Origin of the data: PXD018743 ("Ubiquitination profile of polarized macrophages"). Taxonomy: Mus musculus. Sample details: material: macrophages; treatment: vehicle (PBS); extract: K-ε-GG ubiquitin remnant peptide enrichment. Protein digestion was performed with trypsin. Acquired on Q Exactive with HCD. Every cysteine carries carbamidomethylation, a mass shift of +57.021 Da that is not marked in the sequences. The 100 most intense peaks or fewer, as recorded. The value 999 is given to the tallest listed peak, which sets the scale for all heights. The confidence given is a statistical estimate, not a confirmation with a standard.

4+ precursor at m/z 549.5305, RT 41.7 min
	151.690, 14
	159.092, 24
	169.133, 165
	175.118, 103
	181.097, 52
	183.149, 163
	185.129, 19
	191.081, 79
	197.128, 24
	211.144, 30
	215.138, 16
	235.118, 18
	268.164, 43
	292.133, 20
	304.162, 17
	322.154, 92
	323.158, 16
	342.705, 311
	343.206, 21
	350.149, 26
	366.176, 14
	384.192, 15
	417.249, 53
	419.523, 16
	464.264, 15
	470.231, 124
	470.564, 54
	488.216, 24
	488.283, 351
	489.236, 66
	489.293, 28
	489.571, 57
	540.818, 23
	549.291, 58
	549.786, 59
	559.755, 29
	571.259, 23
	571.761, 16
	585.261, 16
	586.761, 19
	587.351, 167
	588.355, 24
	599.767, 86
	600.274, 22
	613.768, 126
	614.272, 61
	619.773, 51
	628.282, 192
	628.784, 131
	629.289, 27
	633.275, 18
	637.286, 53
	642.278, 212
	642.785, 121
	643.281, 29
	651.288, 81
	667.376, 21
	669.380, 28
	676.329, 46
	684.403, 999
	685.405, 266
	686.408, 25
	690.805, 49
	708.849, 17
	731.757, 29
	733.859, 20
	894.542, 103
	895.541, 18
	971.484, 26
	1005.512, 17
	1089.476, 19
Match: ESK(+114.04)YGAHNYHPLPVALER
Match confidence: 90%
Modified residues: a diglycine remnant of ubiquitin on K3 | Elemental formula: C98H147N29O29 | Calculated mass: 2194.0919 Da | Explained intensity: 63% | Backbone bonds with an ion: 7 of 17 | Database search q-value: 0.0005 | Source protein: Ornithine aminotransferase, mitochondrial (Oat, P29758) | Neutral mass: 2194.093 Da
Fragment assignments: 684.403 y6, 488.283 y4, 342.705 y6++, 685.405 y6 13C, 642.278 b10-H2O++, 587.351 y5, 169.133 internal PV-CO, 183.149 internal PL-CO, 642.785 b10-H2O++ 13C, 175.118 y1, 894.542 y8, 651.288 b10++, 417.249 y3, 690.805 b11-H2O++, 268.164 internal PVA, 211.144 internal PL, 686.408 y6 13C2, 197.128 internal PV, 588.355 y5 13C, 667.376 y6-NH3, 343.206 y6++ 13C, 185.129 internal AL, 235.118 internal HP, 895.541 y8 13C, 304.162 y2